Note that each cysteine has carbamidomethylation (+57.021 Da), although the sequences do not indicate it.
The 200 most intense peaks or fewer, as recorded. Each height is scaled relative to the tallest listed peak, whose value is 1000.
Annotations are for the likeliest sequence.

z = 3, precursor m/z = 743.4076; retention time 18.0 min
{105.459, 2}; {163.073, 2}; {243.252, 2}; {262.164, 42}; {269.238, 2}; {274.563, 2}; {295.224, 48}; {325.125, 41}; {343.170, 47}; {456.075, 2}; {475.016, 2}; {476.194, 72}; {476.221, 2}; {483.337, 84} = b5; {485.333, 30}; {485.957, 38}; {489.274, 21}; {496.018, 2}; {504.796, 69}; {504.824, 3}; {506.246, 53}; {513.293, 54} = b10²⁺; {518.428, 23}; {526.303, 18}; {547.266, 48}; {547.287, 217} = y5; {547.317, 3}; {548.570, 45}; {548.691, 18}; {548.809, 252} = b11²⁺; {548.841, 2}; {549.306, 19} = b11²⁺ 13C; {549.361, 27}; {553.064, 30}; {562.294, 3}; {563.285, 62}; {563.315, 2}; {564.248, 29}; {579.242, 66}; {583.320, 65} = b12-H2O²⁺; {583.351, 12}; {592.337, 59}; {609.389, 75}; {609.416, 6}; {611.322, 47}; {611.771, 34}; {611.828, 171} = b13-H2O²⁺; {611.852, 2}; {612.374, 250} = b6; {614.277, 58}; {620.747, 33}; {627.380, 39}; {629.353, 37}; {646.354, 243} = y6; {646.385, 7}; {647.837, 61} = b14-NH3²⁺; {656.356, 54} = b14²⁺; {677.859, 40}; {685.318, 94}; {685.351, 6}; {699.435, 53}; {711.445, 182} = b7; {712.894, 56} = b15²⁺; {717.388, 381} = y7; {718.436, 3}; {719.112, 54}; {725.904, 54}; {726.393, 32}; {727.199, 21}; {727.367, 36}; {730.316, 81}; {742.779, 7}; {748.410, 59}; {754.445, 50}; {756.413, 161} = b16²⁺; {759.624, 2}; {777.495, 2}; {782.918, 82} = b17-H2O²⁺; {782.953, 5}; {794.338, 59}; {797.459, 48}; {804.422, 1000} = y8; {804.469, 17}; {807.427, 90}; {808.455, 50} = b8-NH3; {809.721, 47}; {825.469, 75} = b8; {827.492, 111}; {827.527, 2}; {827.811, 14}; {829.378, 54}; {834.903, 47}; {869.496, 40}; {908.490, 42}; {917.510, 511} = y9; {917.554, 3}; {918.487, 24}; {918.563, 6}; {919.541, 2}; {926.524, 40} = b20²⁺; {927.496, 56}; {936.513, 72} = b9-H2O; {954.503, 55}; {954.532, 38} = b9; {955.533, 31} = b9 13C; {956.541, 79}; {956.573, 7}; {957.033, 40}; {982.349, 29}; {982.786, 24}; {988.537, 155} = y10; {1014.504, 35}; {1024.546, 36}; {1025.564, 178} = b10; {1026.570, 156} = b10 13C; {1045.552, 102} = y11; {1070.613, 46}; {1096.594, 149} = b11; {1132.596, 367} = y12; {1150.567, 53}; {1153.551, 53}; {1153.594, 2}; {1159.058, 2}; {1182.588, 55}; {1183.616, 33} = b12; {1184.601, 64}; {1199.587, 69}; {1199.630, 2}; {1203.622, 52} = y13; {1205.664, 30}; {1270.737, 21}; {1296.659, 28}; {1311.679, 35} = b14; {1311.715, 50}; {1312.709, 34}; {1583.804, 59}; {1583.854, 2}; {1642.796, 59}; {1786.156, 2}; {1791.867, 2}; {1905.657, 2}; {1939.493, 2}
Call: KAIVAEVNEAASGALSAVVADSR (0.99)
Modifications: none | Calculated mass: 2227.1808 Da | Precursor error: +9.0 ppm | Share of listed intensity explained: 61% | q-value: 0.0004 | Measured neutral mass: 2227.201 Da | Residues the ladder does not order: K1-A5, V19-A20, D21-R23

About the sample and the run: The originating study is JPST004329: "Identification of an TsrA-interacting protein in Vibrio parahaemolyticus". TsrA-His6 immobilised on Ni-NTA beads and incubated with V. parahaemolyticus lysate; bound proteins separated by SDS-PAGE, Coomassie stained, ~17 kDa band excised for LC-MS/MS protein identification. Conditions of this sample: organism: Vibrio parahaemolyticus; strain: RIMD2210633. Protein digestion was performed with trypsin.